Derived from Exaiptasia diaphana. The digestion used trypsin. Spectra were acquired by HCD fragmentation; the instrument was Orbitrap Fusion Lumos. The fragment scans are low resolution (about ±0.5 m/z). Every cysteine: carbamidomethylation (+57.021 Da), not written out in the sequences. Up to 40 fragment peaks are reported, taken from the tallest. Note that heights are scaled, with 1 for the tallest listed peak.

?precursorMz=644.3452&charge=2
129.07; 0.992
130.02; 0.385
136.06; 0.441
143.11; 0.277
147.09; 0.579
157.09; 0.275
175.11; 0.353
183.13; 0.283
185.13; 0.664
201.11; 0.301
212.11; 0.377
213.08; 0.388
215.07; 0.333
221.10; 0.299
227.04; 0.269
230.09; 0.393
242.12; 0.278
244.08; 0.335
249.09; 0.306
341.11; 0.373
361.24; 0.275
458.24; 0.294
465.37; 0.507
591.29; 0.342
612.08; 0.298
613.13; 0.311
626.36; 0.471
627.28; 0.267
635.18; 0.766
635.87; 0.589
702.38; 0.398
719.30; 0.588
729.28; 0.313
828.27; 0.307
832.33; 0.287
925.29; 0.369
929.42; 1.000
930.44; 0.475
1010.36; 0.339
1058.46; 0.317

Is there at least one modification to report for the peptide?
No, nothing to report.

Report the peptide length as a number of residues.
11 residues long.

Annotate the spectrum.
147.09: y1, 361.24: y3, 591.29: y5, 719.30: y6, 832.33: y7, 929.42: y8, 465.37: y8^2+, 1058.46: y9, 230.09: b2, 129.07: y1-18, 242.12: y2-18, 212.11: b2-18, 341.11: b3-18, 635.18: precursor-18^2+, 930.44: y8 M+1

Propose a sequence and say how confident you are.
QTEPIQTETIK (0.99)

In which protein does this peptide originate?
FERM domain-containing protein (A0A913WV74), residues 842 to 852 (other genes whose proteins hold it: 1).

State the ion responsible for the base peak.
The peak at m/z 929.42 comes from y8, that is, the last 8 residues (PIQTETIK), charge 1+.

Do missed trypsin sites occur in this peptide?
No, none.